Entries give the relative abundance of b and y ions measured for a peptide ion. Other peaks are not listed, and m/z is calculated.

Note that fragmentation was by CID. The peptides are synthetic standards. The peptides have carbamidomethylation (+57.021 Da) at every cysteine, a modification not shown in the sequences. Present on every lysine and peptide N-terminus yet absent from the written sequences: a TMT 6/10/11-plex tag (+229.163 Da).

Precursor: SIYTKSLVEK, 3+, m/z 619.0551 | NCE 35
```text
188.642 (rel. 1) = y1^2+;
317.202 (rel. 13) = b1;
359.239 (rel. 2) = y4^2+;
376.276 (rel. 39) = y1;
402.755 (rel. 5) = y5^2+;
430.286 (rel. 18) = b2;
505.318 (rel. 35) = y2;
526.331 (rel. 47) = b5^2+;
569.847 (rel. 74) = b6^2+;
581.384 (rel. 13) = y6^2+;
593.350 (rel. 13) = b3;
604.387 (rel. 100) = y3;
626.389 (rel. 41) = b7^2+;
631.908 (rel. 22) = y7^2+;
675.924 (rel. 56) = b8^2+;
694.397 (rel. 6) = b4;
713.440 (rel. 55) = y8^2+;
717.471 (rel. 15) = y4;
740.445 (rel. 56) = b9^2+;
769.982 (rel. 33) = y9^2+;
804.503 (rel. 30) = y5;
1051.655 (rel. 1) = b5;
1138.687 (rel. 1) = b6;
1251.771 (rel. 2) = b7;
1350.840 (rel. 2) = b8
```

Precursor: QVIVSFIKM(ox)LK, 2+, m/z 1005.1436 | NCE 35
```text
358.229 (rel. 52) = b1;
376.276 (rel. 54) = y1;
457.297 (rel. 77) = b2;
489.360 (rel. 27) = y2;
553.872 (rel. 6) = y5^2+;
570.381 (rel. 100) = b3;
627.406 (rel. 8) = y6^2+;
636.395 (rel. 17) = y3;
669.450 (rel. 88) = b4;
670.922 (rel. 35) = y7^2+;
687.450 (rel. 19) = b8^2+;
720.457 (rel. 15) = y8^2+;
756.482 (rel. 46) = b5;
760.967 (rel. 17) = b9^2+;
776.999 (rel. 10) = y9^2+;
817.509 (rel. 31) = b10^2+;
826.533 (rel. 40) = y10^2+;
903.550 (rel. 40) = b6;
993.653 (rel. 27) = y4;
1016.634 (rel. 42) = b7;
1106.737 (rel. 27) = y5;
1253.806 (rel. 27) = y6;
1340.838 (rel. 75) = y7;
1373.892 (rel. 38) = b8;
1439.906 (rel. 54) = y8;
1520.927 (rel. 15) = b9;
1552.990 (rel. 48) = y9;
1634.012 (rel. 38) = b10;
1652.058 (rel. 25) = y10
```

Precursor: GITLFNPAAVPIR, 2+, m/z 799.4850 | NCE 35
```text
287.192 (rel. 9) = b1;
288.203 (rel. 7) = y2;
385.256 (rel. 25) = y3;
400.276 (rel. 32) = b2;
484.324 (rel. 11) = y4;
501.323 (rel. 20) = b3;
549.327 (rel. 11) = y10^2+;
555.361 (rel. 14) = y5;
599.851 (rel. 9) = y11^2+;
614.407 (rel. 52) = b4;
626.398 (rel. 16) = y6;
656.393 (rel. 43) = y12^2+;
723.451 (rel. 86) = y7;
761.476 (rel. 43) = b5;
837.494 (rel. 43) = y8;
875.519 (rel. 100) = b6;
972.572 (rel. 7) = b7;
984.562 (rel. 41) = y9;
1043.609 (rel. 18) = b8;
1097.647 (rel. 23) = y10;
1114.646 (rel. 27) = b9;
1198.694 (rel. 48) = y11;
1213.714 (rel. 43) = b10;
1310.767 (rel. 5) = b11;
1311.778 (rel. 9) = y12;
1423.851 (rel. 18) = b12
```

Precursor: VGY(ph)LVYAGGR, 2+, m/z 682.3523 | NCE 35
```text
232.140 (rel. 8) = y2;
289.162 (rel. 34) = y3;
329.239 (rel. 71) = b1;
360.199 (rel. 100) = y4;
386.260 (rel. 21) = b2;
489.726 (rel. 34) = y8^2+;
518.237 (rel. 4) = y9^2+;
523.262 (rel. 71) = y5;
622.331 (rel. 18) = y6;
629.290 (rel. 24) = b3;
735.415 (rel. 11) = y7;
742.374 (rel. 23) = b4;
841.442 (rel. 74) = b5;
978.444 (rel. 18) = y8;
1004.506 (rel. 52) = b6;
1035.466 (rel. 43) = y9;
1075.543 (rel. 33) = b7;
1132.564 (rel. 7) = b8;
1189.586 (rel. 14) = b9
```

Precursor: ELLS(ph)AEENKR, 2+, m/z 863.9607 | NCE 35
```text
359.213 (rel. 30) = b1;
472.297 (rel. 34) = b2;
488.275 (rel. 4) = y6^2+;
532.377 (rel. 14) = y2;
571.774 (rel. 3) = y7^2+;
585.381 (rel. 68) = b3;
628.316 (rel. 9) = y8^2+;
646.420 (rel. 61) = y3;
684.858 (rel. 11) = y9^2+;
752.379 (rel. 4) = b4;
775.462 (rel. 58) = y4;
776.905 (rel. 22) = b9^2+;
904.505 (rel. 16) = y5;
952.459 (rel. 27) = b6;
975.542 (rel. 100) = y6;
1081.502 (rel. 28) = b7;
1142.540 (rel. 21) = y7;
1195.545 (rel. 8) = b8;
1255.625 (rel. 7) = y8;
1368.709 (rel. 14) = y9;
1552.802 (rel. 12) = b9
```

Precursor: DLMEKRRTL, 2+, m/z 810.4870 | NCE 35
```text
345.197 (rel. 4) = b1;
389.251 (rel. 1) = y3;
451.809 (rel. 3) = y5^2+;
581.850 (rel. 8) = y7^2+;
589.322 (rel. 2) = b3;
616.365 (rel. 4) = b6^2+;
638.392 (rel. 100) = y8^2+;
694.416 (rel. 8) = b7^2+;
718.364 (rel. 9) = b4;
744.940 (rel. 4) = b8^2+;
902.610 (rel. 8) = y5;
1231.723 (rel. 2) = b6;
1275.777 (rel. 2) = y8
```

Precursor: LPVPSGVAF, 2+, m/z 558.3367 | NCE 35
```text
166.086 (rel. 4) = y1;
237.123 (rel. 24) = y2;
343.254 (rel. 9) = b1;
393.213 (rel. 2) = y4;
440.307 (rel. 100) = b2;
539.375 (rel. 84) = b3;
577.298 (rel. 53) = y6;
723.460 (rel. 4) = b5;
773.419 (rel. 4) = y8;
780.482 (rel. 16) = b6;
879.550 (rel. 58) = b7;
950.587 (rel. 7) = b8
```

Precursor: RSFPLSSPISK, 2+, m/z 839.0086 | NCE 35
```text
376.276 (rel. 44) = y1;
386.271 (rel. 20) = b1;
424.258 (rel. 1) = y6^2+;
463.308 (rel. 58) = y2;
473.303 (rel. 10) = b2;
529.326 (rel. 2) = y8^2+;
576.392 (rel. 7) = y3;
602.861 (rel. 23) = y9^2+;
607.858 (rel. 4) = b9^2+;
620.372 (rel. 24) = b3;
651.374 (rel. 7) = b10^2+;
673.445 (rel. 88) = y4;
717.424 (rel. 2) = b4;
760.477 (rel. 100) = y5;
847.509 (rel. 24) = y6;
917.541 (rel. 15) = b6;
960.593 (rel. 9) = y7;
1004.573 (rel. 33) = b7;
1057.646 (rel. 83) = y8;
1101.625 (rel. 3) = b8;
1204.714 (rel. 25) = y9;
1214.709 (rel. 25) = b9;
1291.746 (rel. 46) = y10;
1301.741 (rel. 22) = b10
```

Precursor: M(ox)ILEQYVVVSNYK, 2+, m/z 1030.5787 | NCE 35
```text
376.276 (rel. 100) = y1;
377.206 (rel. 80) = b1;
490.290 (rel. 56) = b2;
539.339 (rel. 23) = y2;
603.374 (rel. 25) = b3;
653.382 (rel. 16) = y3;
732.416 (rel. 10) = b4;
740.414 (rel. 50) = y4;
839.482 (rel. 31) = y5;
842.480 (rel. 3) = y12^2+;
860.475 (rel. 12) = b5;
938.551 (rel. 31) = y6;
1037.619 (rel. 9) = y7;
1122.607 (rel. 9) = b7;
1200.683 (rel. 18) = y8;
1221.675 (rel. 21) = b8;
1320.744 (rel. 14) = b9;
1328.741 (rel. 17) = y9;
1407.776 (rel. 4) = b10;
1457.784 (rel. 13) = y10;
1521.818 (rel. 2) = b11;
1570.868 (rel. 10) = y11;
1683.952 (rel. 4) = y12;
1684.882 (rel. 11) = b12
```

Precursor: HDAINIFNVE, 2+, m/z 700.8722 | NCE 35
```text
247.129 (rel. 3) = y2;
361.172 (rel. 6) = y3;
390.714 (rel. 10) = b5^2+;
447.256 (rel. 20) = b6^2+;
482.256 (rel. 3) = b2;
508.240 (rel. 9) = y4;
520.790 (rel. 7) = b7^2+;
553.293 (rel. 5) = b3;
577.811 (rel. 63) = b8^2+;
621.324 (rel. 3) = y5;
627.346 (rel. 100) = b9^2+;
666.377 (rel. 10) = b4;
735.367 (rel. 2) = y6;
780.420 (rel. 6) = b5;
893.504 (rel. 21) = b6;
1040.573 (rel. 14) = b7;
1154.616 (rel. 4) = b8
```

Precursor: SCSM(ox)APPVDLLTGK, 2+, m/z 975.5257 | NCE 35
```text
433.297 (rel. 11) = y2;
534.345 (rel. 22) = y3;
647.429 (rel. 33) = y4;
711.300 (rel. 22) = b4;
760.513 (rel. 67) = y5;
782.337 (rel. 56) = b5;
875.540 (rel. 11) = y6;
1071.661 (rel. 11) = y8;
1168.714 (rel. 100) = y9;
1190.538 (rel. 33) = b9;
1239.751 (rel. 22) = y10
```

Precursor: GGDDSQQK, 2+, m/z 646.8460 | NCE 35
```text
287.192 (rel. 3) = b1;
344.213 (rel. 3) = b2;
376.276 (rel. 16) = y1;
459.240 (rel. 61) = b3;
475.243 (rel. 2) = y6^2+;
503.754 (rel. 1) = y7^2+;
504.334 (rel. 13) = y2;
574.267 (rel. 100) = b4;
632.393 (rel. 9) = y3;
661.299 (rel. 4) = b5;
719.425 (rel. 93) = y4;
789.358 (rel. 12) = b6;
834.452 (rel. 66) = y5;
917.416 (rel. 14) = b7;
949.479 (rel. 3) = y6;
1006.500 (rel. 4) = y7
```